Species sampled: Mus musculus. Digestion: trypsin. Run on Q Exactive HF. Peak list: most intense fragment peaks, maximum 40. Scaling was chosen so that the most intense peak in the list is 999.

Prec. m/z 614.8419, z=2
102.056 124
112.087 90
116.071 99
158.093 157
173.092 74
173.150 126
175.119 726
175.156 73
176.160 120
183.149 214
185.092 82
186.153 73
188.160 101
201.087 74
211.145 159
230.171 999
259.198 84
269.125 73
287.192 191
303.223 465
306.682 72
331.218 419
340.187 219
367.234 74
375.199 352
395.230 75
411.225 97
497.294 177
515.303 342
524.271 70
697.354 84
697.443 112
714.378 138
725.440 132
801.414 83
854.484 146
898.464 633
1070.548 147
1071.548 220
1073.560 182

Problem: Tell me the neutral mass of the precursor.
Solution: Take the m/z, subtract 1.00728, multiply what remains by 2, and you get 1227.669 Da.

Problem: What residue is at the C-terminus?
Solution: R (arginine).

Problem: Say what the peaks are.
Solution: 175.119: y1 +R, 375.199: y3 +AE, 714.378: y6 +PIE, 801.414: y7 +S, 898.464: y8 +P, 331.218: b1 +[TMT6plex]-T, 515.303: b3 +PS, 725.440: b5 +PI, 854.484: b6 +E, 158.093: y1-17, 697.354: y6-17, 497.294: b3-18, 303.223: a1, 697.443: a5, 173.092: int. EA-28, 183.149: int. PI-28, 185.092: int. PS, 201.087: int. EA, 211.145: int. PI, 340.187: int. PIE, 395.230: int. PSPI, 411.225: int. PIEA, 524.271: int. PSPIE, 102.056: Imm-E, 112.087: Imm-R-17, 230.171: whole tag

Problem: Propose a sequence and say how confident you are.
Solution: [TMT6plex]-TPSPIEAER - very strong

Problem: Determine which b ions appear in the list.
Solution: b1, b3, b5 and b6.

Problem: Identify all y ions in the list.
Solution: y1, y3, y6, y7 and y8.